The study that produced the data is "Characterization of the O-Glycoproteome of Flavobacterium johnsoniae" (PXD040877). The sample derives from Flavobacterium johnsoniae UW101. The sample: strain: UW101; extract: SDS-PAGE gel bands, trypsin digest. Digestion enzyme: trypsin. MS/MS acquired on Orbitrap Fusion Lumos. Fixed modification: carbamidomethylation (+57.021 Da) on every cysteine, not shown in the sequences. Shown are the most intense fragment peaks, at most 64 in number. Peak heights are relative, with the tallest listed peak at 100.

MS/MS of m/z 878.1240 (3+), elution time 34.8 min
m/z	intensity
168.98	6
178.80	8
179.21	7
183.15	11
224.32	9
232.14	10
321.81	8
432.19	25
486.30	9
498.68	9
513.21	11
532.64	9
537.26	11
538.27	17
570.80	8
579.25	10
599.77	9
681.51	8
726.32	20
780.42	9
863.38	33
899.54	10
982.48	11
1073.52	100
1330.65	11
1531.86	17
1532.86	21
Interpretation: FRKPGTLVTSNTSGIPIHFMSEGR, 0.90
PTMs: none | Elemental formula: C116H186N34O34S | Error: -3.4 ppm | Matched intensity: 57% | Cleavages seen: 7 of 23 | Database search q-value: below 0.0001 | Organism: Flavobacterium johnsoniae
Ion assignments: {"y2": 232.14, "y5": 579.25, "y6": 726.32, "y7": 863.38, "y7 2+": 432.19, "y9": 1073.52, "y9 2+": 537.26, "y12": 1330.65, "b8": 899.54, "b15 2+": 780.42}